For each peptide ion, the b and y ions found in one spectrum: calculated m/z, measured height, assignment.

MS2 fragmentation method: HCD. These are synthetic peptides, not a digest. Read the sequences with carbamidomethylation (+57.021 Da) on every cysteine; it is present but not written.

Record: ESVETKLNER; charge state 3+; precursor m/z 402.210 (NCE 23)
175.12 [263] y(1)
217.08 [263] b(2)
266.15 [132] y(4)^2
304.16 [263] y(2)
380.72 [8555] y(6)^2
418.20 [1448] y(3)
445.24 [10000] y(7)^2
494.77 [4604] y(8)^2
531.29 [1710] y(4)
538.29 [1578] y(9)^2
659.38 [263] y(5)
760.43 [263] y(6)

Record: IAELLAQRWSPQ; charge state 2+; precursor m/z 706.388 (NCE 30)
147.08 [8101] y(1)
185.13 [7002] b(2)
244.13 [1000] y(2)
314.17 [9102] b(3)
427.26 [3899] b(4)
540.34 [600] b(5)
801.40 [2600] y(6)
872.44 [10000] y(7)
985.52 [7300] y(8)
1098.61 [3301] y(9)
1227.65 [2800] y(10)
1265.70 [3501] b(11)
1298.69 [1801] y(11)

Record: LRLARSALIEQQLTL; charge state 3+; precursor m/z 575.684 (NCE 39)
132.10 [2000] y(1)
233.15 [3101] y(2)
270.19 [300] b(2)
305.71 [300] b(5)^2
349.23 [200] b(6)^2
384.75 [300] b(7)^2
441.29 [2600] b(8)^2
497.83 [3999] b(9)^2
562.35 [10000] b(10)^2
626.38 [6401] b(11)^2
690.41 [7700] b(12)^2
746.95 [600] b(13)^2
797.48 [200] b(14)^2
881.57 [200] b(8)
1123.69 [300] b(10)
1251.75 [200] b(11)

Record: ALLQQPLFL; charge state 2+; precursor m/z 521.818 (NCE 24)
132.10 [4800] y(1)
185.13 [1500] b(2)
279.17 [9302] y(2)
298.21 [1000] b(3)
426.27 [1200] b(4)
489.31 [7402] y(4)
554.33 [6001] b(5)
617.37 [1000] y(5)
651.38 [1700] b(6)
745.42 [400] y(6)
764.47 [10000] b(7)
858.51 [400] y(7)
911.53 [5098] b(8)

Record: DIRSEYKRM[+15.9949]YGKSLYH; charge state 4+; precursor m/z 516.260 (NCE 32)
156.08 [10000] y(1)
229.12 [312] b(2)
260.13 [625] y(4)^2
319.14 [1875] y(2)
432.22 [625] y(3)
472.25 [625] b(4)
487.92 [1250] y(11)^3
515.26 [2500] b(12)^3
519.26 [2812] y(4)
544.27 [312] b(13)^3
581.97 [312] b(14)^3
601.29 [1875] b(5)
636.32 [1250] b(15)^3
647.35 [312] y(5)
708.34 [625] b(11)^2
772.39 [625] b(12)^2

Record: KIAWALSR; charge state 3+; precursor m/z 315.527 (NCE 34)
175.12 [6401] y(1)
188.12 [300] y(3)^2
242.19 [400] b(2)
262.15 [10000] y(2)
313.22 [800] b(3)
375.24 [8301] y(3)
446.27 [3301] y(4)
499.30 [600] b(4)
570.34 [300] b(5)

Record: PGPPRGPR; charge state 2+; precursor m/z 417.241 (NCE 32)
155.08 [9321] b(2)
175.12 [8306] y(1)
272.17 [847] y(2)
329.19 [3052] y(3)
340.20 [10000] y(6)^2
368.71 [6948] y(7)^2
505.29 [1187] b(5)
582.35 [2203] y(5)
659.36 [1526] b(7)
679.40 [1187] y(6)
736.42 [3220] y(7)

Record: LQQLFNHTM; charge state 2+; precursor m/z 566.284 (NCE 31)
150.06 [1000] y(1)
242.15 [10000] b(2)
251.11 [1200] y(2)
325.14 [400] y(5)^2
370.21 [3301] b(3)
388.16 [2400] y(3)
445.71 [200] y(7)^2
483.29 [700] b(4)
502.21 [2300] y(4)
509.74 [400] y(8)^2
630.36 [200] b(5)
649.28 [3899] y(5)
762.36 [3401] y(6)
881.46 [100] b(7)
890.42 [5498] y(7)
1018.48 [300] y(8)

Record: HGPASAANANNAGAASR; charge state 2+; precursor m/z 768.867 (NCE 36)
175.12 [1200] y(1)
195.09 [10000] b(2)
262.15 [500] y(2)
333.19 [600] y(3)
363.18 [1300] b(4)
404.23 [400] y(4)
450.21 [600] b(5)
461.25 [1400] y(5)
503.23 [700] b(11)^2
521.25 [600] b(6)
532.28 [1100] y(6)
538.75 [300] b(12)^2
592.28 [500] b(7)
646.33 [1300] y(7)
671.83 [600] y(15)^2
700.34 [300] y(16)^2
706.33 [500] b(8)
760.37 [4199] y(8)
777.36 [300] b(9)
831.41 [2500] y(9)
891.41 [200] b(10)
945.45 [3601] y(10)
1005.45 [200] b(11)
1016.49 [4600] y(11)
1076.49 [200] b(12)
1087.52 [3501] y(12)
1133.51 [100] b(13)
1174.56 [3601] y(13)
1245.59 [1899] y(14)
1342.65 [6401] y(15)
1362.61 [100] b(16)
1399.67 [4600] y(16)

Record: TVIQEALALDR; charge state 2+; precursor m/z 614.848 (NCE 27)
175.12 [900] y(1)
201.12 [10000] b(2)
290.15 [1000] y(2)
314.21 [1899] b(3)
403.23 [1700] y(3)
442.27 [500] b(4)
458.25 [1600] y(8)^2
474.27 [3899] y(4)
514.79 [5200] y(9)^2
571.31 [700] b(5)
587.35 [3000] y(5)
642.35 [600] b(6)
658.39 [5000] y(6)
755.43 [200] b(7)
787.43 [8501] y(7)
826.47 [100] b(8)
915.49 [7202] y(8)
1028.57 [5898] y(9)